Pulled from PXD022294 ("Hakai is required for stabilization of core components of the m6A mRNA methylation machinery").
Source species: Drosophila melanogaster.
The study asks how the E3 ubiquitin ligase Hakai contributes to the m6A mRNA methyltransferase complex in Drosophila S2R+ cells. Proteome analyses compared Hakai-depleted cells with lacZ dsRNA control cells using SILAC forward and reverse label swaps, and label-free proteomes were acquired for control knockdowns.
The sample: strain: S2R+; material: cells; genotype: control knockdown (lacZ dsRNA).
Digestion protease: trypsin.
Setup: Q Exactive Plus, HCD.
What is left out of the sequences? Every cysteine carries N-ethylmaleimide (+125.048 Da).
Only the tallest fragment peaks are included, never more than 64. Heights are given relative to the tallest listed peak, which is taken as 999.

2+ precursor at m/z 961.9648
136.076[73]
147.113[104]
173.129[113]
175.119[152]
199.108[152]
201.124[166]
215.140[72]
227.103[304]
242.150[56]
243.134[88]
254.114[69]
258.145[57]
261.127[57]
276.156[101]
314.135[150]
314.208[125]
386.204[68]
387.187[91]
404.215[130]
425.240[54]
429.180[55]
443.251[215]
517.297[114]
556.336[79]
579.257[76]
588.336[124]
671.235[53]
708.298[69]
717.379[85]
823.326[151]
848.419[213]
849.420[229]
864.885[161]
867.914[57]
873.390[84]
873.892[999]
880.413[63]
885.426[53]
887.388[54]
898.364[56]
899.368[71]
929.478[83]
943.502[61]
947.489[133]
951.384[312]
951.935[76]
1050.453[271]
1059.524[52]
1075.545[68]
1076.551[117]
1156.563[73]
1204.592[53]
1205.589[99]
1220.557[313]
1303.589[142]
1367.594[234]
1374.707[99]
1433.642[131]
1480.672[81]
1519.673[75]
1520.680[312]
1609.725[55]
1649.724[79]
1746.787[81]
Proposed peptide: SIIEIM(+15.99)GLVQDEEM(+15.99)QR, 99%
Modifications: oxidation on M6 and oxidation on M14
Cleavages seen: 11 of 15
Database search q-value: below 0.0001
Source protein: GH16847p (Tbc1d8-9, Q9VP46)
Stretches of unproven order: S1-I2, G7-L8, E13-Q15
Matched peaks: 173.129 = a2 | 175.119 = y1 | 201.124 = b2 | 314.208 = b3 | 425.240 = b4-H2O | 443.251 = b4 | 556.336 = b5 | 579.257 = y4 | 708.298 = y5 | 823.326 = y6 | 887.388 = y7-CH4SO | 951.384 = y7 | 1050.453 = y8 | 1156.563 = y10-CH4SO | 1220.557 = y10 | 1303.589 = y11-CH4SO | 1367.594 = y11 | 1480.672 = y12 | 1609.725 = y13